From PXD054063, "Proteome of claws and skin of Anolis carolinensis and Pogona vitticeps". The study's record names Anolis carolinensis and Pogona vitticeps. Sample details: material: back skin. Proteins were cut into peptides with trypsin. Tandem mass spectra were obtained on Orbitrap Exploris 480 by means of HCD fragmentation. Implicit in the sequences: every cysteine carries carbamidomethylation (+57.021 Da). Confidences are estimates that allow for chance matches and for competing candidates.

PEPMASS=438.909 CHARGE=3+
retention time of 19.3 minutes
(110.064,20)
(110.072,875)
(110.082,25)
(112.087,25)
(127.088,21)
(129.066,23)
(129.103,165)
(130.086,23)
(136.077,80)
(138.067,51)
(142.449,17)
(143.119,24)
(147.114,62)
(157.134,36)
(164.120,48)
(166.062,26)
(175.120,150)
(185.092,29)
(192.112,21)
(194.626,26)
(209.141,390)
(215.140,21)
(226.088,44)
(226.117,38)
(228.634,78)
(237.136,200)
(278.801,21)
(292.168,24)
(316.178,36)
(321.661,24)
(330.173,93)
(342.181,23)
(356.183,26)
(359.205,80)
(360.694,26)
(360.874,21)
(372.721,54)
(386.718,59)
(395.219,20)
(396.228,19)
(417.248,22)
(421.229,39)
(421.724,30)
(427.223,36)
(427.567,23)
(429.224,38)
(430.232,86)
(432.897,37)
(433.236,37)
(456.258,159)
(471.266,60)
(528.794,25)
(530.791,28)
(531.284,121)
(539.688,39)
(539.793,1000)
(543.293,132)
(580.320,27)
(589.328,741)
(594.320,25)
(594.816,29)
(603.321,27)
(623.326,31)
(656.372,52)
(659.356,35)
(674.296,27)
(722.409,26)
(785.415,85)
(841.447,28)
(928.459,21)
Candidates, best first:
* HVHREISPPSR, probability 99%
Modifications: none; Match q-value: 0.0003; Source protein: Titin (TTN, A0ABM5EUM0); Position in protein: 34334-34344; Protein's organism: Pogona vitticeps
Assignments: 175.12 is y1, 359.21 is y3, 456.26 is y4, 228.63 is y4++, 543.29 is y5, 656.37 is y6, 785.42 is y7, 471.27 is y8++, 539.79 is y9++, 589.33 is y10++, 237.14 is b2, 330.17 is b5++, 386.72 is b6++, 430.23 is b7++, 342.18 is y3-NH3, 530.79 is y9-H2O++, 531.28 is y9-NH3++, 580.32 is y10-H2O++, 110.06 is b2-H2O++, 356.18 is b3-H2O, 321.66 is b5-NH3++, 841.45 is b7-H2O, 421.23 is b7-H2O++, 421.72 is b7-NH3++, 209.14 is a2, 432.90 is p-H2O+++, 433.24 is p-NH3+++, 185.09 is internal SP, 427.22 is internal EISP, 110.07 is H immonium, 112.09 is R-NH3 immonium